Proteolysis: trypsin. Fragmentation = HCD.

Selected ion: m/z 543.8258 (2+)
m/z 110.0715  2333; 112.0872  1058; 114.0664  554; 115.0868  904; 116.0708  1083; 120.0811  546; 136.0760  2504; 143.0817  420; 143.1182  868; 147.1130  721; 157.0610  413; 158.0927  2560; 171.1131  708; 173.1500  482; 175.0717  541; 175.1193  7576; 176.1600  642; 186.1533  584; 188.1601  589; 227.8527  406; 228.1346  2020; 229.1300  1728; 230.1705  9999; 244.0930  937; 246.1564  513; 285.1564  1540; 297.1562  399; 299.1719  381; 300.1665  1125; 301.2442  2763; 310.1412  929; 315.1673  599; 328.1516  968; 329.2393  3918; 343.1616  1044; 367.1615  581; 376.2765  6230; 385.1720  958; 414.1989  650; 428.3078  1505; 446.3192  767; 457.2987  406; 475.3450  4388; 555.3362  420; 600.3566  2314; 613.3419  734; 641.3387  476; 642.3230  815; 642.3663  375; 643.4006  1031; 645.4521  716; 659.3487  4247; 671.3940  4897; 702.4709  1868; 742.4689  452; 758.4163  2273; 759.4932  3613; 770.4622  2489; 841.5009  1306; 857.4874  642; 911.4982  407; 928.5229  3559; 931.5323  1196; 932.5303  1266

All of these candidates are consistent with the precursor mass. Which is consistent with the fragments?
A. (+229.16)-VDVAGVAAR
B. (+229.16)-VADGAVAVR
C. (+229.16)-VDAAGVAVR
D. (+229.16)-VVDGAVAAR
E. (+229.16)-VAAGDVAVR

D; (+229.16)-VVDGAVAAR.

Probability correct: 0.99
Fragment assignments:
ion	m/z
immonium R-NH3	112.09
y1-NH3	158.09
y1	175.12
internal GAV	228.13
y2-NH3	229.13
cleaved tag	230.17
internal DGA	244.09
y2	246.16
internal GAVA	299.17
y3-NH3	300.17
a1	301.24
b1	329.24
internal VDGA	343.16
b2	428.31
b4	600.36
y7-H2O	641.34
y7-NH3	642.32
a5	643.40
y7	659.35
b5	671.39
a6	742.47
y8	758.42
b6	770.46
b7	841.50